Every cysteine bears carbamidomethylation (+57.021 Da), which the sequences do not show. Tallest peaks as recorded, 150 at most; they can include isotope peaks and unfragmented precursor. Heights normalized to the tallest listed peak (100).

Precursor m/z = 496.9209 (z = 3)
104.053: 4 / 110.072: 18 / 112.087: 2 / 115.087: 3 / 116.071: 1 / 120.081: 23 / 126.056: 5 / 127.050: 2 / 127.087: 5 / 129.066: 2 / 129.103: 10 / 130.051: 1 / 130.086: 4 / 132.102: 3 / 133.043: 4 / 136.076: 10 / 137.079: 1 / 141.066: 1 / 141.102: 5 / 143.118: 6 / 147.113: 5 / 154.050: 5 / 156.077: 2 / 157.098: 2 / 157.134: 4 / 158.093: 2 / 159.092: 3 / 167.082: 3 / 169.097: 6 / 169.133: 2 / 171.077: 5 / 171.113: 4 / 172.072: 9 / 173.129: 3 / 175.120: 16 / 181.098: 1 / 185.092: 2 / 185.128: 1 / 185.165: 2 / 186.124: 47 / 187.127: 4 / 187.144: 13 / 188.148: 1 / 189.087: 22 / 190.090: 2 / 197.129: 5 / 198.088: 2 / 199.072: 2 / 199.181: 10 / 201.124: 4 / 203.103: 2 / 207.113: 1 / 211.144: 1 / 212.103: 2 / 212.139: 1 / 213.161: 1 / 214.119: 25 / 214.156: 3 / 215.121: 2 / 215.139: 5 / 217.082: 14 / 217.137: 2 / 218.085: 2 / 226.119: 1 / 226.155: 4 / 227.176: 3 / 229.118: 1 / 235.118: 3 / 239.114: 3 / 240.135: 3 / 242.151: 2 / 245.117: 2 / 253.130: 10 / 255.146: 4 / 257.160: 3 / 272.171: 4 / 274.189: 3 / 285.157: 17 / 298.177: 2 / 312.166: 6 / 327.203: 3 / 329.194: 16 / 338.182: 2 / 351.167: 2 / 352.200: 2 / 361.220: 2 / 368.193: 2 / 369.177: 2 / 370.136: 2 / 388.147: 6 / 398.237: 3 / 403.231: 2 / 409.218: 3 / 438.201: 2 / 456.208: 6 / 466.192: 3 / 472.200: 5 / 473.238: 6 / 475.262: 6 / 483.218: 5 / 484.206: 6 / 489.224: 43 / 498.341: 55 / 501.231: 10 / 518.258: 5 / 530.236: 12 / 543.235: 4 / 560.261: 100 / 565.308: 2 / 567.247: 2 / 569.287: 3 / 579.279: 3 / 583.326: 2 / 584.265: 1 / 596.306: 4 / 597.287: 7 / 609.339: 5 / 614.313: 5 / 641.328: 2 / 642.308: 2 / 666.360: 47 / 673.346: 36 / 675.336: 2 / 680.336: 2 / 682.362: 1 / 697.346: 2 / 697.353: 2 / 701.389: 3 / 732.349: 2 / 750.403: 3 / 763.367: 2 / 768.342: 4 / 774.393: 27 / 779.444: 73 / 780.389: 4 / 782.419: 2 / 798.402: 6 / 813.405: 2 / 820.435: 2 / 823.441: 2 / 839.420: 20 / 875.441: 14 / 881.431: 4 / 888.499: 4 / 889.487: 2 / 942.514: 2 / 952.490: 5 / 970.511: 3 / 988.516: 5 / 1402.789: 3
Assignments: y1 175.120; y2 272.171; y3 329.194; y4 489.224; y4^2 245.117; y5 560.261; y6 673.346; y7 774.393; y8 875.441; y9 988.516; b2 217.082; b4 388.147; b5 501.231; b6 614.313; y1-NH3 158.093; y2-NH3 255.146; y3-NH3 312.166; y4-NH3 472.200; y5-NH3 543.235; y9-H2O 970.511; b2-H2O 199.072; b4-H2O 370.136; b5-H2O 483.218; b5-NH3 484.206; b6-H2O 596.306; b6-NH3 597.287; b7-H2O 697.353; b8-H2O 798.402; a2 189.087; a5 473.238; int(GL-CO) 143.118; int(IA-CO) 157.134; int(GL) 171.113; int(NG) 172.072; int(TT-H2O) 185.092; int(IA) 185.128; int(LT-CO) 187.144; int(LT-H2O) 197.129; int(LL-CO) 199.181; int(TT) 203.103; int(LT) 215.139; int(LL) 227.176; int(NGL) 285.157; imm R-NH3 112.087; imm C(cam) 133.043; int(LT-CO)+i 188.148; a2+i 190.090; b2+i 218.085
Interpretation: SENGLLTTIACGPR
Chance of being right: 99%
Formula: C61H105N19O22S
Calculated mass: 1487.7402 Da
Precursor mass error: +0.4 ppm
Share of listed intensity explained: 44%
Cleavages seen: 11 of 13
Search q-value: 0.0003
Protein match: Glycerol kinase (glpK, A0ABD0BJI0)
Residues: 283-296
Observed mass: 1487.741 Da
Order taken from the database: S1-E2, N3-G4

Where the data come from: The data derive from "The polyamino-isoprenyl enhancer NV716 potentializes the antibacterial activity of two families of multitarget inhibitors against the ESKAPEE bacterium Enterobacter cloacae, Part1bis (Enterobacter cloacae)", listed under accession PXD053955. The sample analysed here came from Enterobacter cloacae. Experimental condition: strain: ATCC 23355; material: cell lysate; extract: streptavidin enrichment of click-labelled proteins. Protease used: trypsin. Measured on Q Exactive Plus. Fragment m/z values are singly charged equivalents where a charge could be assigned, and as recorded otherwise.